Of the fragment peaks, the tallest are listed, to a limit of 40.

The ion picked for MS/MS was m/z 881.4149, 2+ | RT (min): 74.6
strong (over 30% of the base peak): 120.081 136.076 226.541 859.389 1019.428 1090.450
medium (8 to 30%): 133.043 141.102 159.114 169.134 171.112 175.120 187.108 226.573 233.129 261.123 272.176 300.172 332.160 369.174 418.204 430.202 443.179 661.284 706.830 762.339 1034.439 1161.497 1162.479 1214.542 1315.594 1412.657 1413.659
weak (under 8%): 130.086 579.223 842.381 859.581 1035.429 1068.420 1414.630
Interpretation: SVYPTDEEYFADVVK, 90%
Modifications: none; Elemental formula: C81H116N16O28; Calculated monoisotopic mass: 1760.8145 Da; Bond coverage: 4 of 14; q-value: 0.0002; Protein match: Cobalamin-independent methionine synthase MetE C-terminal/archaeal domain-containing protein (FOMPIDRAFT_1024052, S8FE31); Observed mass: 1760.815 Da
Fragment assignments: imm(F) = 120.081, y1-NH3 = 130.086, imm(Y) = 136.076, a2 = 159.114, b2 = 187.108, b3-H2O = 332.160, PTDE internal = 443.179, y12++ = 706.830, y10 = 1214.542, y11 = 1315.594, y12 = 1412.657, y12 isotope = 1413.659
Likely interfering peptide: IWPYASC(+57.02)PVGDSFAAC(+57.02)PTNENER (3+, m/z 881.05): y1 = 175.120, b2 = 300.172, y3 = 418.204, y5 = 661.284, y6 = 762.339, y7 = 859.389, y9 = 1090.450, y10 = 1161.497

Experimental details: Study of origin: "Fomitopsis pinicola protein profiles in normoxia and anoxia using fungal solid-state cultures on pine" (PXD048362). Taxonomy: Fomitopsis pinicola. Digested with trypsin. Source instrument: Orbitrap Exploris 480.